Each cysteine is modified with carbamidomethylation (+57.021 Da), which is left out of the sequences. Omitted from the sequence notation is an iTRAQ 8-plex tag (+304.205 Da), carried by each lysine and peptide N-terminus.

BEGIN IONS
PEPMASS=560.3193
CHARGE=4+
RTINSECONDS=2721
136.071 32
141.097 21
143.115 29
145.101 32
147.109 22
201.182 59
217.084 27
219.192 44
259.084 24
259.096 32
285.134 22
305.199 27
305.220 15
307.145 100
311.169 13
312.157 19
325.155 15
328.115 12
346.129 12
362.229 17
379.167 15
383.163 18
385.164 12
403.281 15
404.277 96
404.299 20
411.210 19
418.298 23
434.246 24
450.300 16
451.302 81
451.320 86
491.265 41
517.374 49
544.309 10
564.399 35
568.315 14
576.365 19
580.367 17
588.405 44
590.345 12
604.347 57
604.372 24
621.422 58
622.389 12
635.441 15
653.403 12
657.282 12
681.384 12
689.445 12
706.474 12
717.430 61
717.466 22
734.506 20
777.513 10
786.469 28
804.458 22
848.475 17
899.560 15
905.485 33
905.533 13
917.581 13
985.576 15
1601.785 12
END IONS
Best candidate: VIAESLSEEEIIGLK
Estimated confidence: very strong, 99%
Not ruled out: none
Modified residues: only the fixed ones
Molecular formula: C86[13C]14H172N22[15N]2O32
Calculated mass: 2237.2980 Da
Precursor error: -22.3 ppm
Matched intensity: 33%
Backbone bonds with an ion: 10 of 14
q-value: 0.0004
Measured neutral mass: 2237.248 Da
Stretches of unproven order: S7-I11
Assigned peaks: {"int. SEE-18": 328.115, "int. SEE": 346.129, "b1": 404.277, "y1": 451.320, "b2": 517.374, "y2": 564.399, "b3": 588.405, "y3": 621.422, "a4": 689.445, "b4": 717.430, "y4-17": 717.466, "y4": 734.506, "b5-18": 786.469, "b5": 804.458, "b6-18": 899.560, "b6": 917.581}

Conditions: The sample comes from Arachis hypogaea. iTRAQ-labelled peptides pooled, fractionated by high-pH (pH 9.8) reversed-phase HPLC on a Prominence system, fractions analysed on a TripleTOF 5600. The protease used was trypsin. Source instrument: TripleTOF 5600.